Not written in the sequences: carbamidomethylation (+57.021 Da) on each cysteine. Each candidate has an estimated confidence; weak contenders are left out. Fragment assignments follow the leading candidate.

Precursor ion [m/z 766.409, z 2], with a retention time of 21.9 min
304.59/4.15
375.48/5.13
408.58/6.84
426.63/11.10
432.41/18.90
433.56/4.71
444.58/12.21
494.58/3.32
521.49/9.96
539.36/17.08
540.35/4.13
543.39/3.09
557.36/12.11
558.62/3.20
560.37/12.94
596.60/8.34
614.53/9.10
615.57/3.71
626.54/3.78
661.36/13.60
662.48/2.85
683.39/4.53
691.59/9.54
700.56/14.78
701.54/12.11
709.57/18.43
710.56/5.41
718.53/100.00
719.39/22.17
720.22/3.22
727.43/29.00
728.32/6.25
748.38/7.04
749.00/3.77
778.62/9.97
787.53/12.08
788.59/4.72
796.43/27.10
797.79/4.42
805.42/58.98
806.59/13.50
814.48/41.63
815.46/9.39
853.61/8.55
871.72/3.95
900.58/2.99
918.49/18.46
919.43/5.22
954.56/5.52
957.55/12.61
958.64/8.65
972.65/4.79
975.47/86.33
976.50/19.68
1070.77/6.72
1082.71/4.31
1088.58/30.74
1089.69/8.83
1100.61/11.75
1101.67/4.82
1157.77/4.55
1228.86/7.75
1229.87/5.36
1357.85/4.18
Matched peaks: y4 432.41, y5 560.37, y6 661.36, y7 718.53, y8 805.42, y9 918.49, y10 975.47, y11 1088.58, b6 557.36, b7 614.53, b8 727.43, b9 814.48, b11 972.65, b12 1100.61, b13 1157.77, b15 1357.85, y9-18 900.58, y10-18 957.55, b6-18 539.36, b9-18 796.43, b10-18 853.61, b11-18 954.56, b12-18 1082.71, y4 13C 433.56, b7 13C 615.57, y6 13C 662.48, y7 13C 719.39, b8 13C 728.32, y8 13C 806.59, b9 13C 815.46, y9 13C 919.43, y10-18 13C 958.64, y10 13C 976.50, y11 13C 1089.69, b12 13C 1101.67
Best candidate: ATTAVIGLSGTQGAER (near certain, 99%)
PTMs: none; Molecular formula: C63H110N20O24; Calculated mass: 1530.8002 Da; Intensity explained: 76%; Bonds covered: 10 of 15; Source protein: Secreted esterase (SLIV_05470, A0ABM5QWC5); Species: Streptomyces lividans

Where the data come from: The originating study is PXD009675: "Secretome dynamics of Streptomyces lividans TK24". Sample origin: Streptomyces lividans TK24. Culture supernatant filtered, proteins precipitated with TCA/acetone; in-solution digestion (MM, MMCAS) or in-gel digestion (NB, Ph); peptides analysed on Orbitrap Q Exactive / LTQ Orbitrap Velos. Sample conditions: strain: TK24; material: culture supernatant (secretome); medium: minimal medium; time: late-log exponential phase; method: in-solution digestion. The proteins had been digested by trypsin. How were the ions fragmented? By CID. Low-resolution MS/MS; allow 0.5 m/z on fragment masses.